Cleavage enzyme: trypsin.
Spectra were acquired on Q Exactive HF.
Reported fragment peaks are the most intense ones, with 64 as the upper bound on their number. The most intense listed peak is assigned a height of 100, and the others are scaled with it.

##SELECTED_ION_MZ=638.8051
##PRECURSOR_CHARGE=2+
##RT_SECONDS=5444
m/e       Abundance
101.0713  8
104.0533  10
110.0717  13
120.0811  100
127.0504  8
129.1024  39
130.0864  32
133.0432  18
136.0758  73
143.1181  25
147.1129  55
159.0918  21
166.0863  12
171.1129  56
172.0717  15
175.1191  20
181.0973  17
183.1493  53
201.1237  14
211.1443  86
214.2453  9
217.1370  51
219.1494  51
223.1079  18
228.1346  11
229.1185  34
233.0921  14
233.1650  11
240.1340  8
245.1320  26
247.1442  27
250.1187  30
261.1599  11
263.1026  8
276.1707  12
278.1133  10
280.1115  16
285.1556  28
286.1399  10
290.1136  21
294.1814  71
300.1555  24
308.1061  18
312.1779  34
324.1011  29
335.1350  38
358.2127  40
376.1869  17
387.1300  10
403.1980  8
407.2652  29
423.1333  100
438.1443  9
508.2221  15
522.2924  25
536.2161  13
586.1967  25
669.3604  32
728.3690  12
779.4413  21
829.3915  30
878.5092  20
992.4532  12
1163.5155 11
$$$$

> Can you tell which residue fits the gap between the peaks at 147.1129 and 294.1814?
That is a gap of 147.0685, so it matches phenylalanine (F) (residue mass 147.0684).

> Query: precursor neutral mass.
M = (m/z − 1.00728) × 2 = 1275.596 Da.

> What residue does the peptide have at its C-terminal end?
Lysine, K.

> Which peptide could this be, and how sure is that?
{"IGNYC[Carbamidomethyl]FDIFK": "99%"}

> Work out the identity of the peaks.
120.0811 = immonium F | 423.1333 = internal C[Carbamidomethyl]FD | 136.0758 = immonium Y | 294.1814 = y2 | 171.1129 = b2 | 147.1129 = y1 | 129.1024 = y1-H2O | 335.1350 = internal GNY | 130.0864 = y1-NH3 | 669.3604 = y5 | 829.3915 = y6 | 407.2652 = y3 | 285.1556 = b3 | 586.1967 = internal YC[Carbamidomethyl]FD | 143.1181 = a2 | 522.2924 = y4 | 133.0432 = immonium C(cam) | 376.1869 = internal FDI | 536.2161 = internal C[Carbamidomethyl]FDI | 276.1707 = y2-H2O | 992.4532 = y7 | 1163.5155 = y9 | 438.1443 = internal NYC[Carbamidomethyl]

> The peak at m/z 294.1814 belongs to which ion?
The peak at m/z 294.1814 is the ion y2, which here means the last 2 residues (FK), charge 1+.

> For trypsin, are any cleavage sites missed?
Missed sites: 0.

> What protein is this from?
Ribosome biogenesis GTPase A (QU38_12560, A0AA40JKZ4), residues 273 to 282 (not unique: other genes encoding it, 3).

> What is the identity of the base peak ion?
The peak at m/z 120.0811 belongs to immonium F, i.e. the immonium ion of phenylalanine.